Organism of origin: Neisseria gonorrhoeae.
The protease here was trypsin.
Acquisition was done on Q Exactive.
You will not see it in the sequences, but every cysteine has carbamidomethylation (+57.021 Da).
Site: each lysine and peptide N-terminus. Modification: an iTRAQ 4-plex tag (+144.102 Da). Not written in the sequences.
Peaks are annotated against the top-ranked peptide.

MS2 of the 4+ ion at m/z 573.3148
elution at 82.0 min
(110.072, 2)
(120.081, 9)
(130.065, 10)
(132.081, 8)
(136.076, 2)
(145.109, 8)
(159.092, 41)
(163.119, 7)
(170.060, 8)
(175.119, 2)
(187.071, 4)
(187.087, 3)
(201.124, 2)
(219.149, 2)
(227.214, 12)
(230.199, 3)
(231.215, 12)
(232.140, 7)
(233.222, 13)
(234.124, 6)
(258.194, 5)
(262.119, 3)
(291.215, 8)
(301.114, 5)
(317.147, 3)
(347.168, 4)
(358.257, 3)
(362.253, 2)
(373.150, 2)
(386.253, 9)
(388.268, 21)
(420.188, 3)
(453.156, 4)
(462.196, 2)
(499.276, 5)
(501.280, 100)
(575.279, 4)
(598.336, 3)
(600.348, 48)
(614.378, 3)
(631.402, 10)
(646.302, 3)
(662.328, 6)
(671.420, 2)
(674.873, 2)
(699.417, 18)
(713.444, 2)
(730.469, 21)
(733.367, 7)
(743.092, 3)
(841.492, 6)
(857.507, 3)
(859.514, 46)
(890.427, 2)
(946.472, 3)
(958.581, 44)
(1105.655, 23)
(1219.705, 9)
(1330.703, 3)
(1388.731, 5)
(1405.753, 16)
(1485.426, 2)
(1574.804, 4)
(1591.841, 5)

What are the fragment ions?
* 291.215 = y1 +K
* 388.268 = y2 +P
* 631.402 = y4 +SR
* 730.469 = y5 +V
* 859.514 = y6 +E
* 958.581 = y7 +V
* 1105.655 = y8 +F
* 1219.705 = y9 +N
* 674.873 = y10 2+ +E
* 1405.753 = y11 +G
* 1591.841 = y12 +W
* 258.194 = b1 +I
* 386.253 = b3 +GA
* 501.280 = b4 +D
* 600.348 = b5 +V
* 699.417 = b6 +V
* 614.378 = y4-NH3
* 713.444 = y5-NH3
* 1388.731 = y11-NH3
* 1574.804 = y12-NH3
* 230.199 = a1
* 358.257 = a3
* 671.420 = a6
* 187.071 = internal AD
* 234.124 = internal NF-CO
* 262.119 = internal NF
* 301.114 = internal GEN
* 373.150 = internal WGE
* 120.081 = Imm-F
* 159.092 = Imm-W
* 145.109 = intact tag

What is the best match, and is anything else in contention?
IGADVVWGENFVEVSRPK
Confidence in the match: confident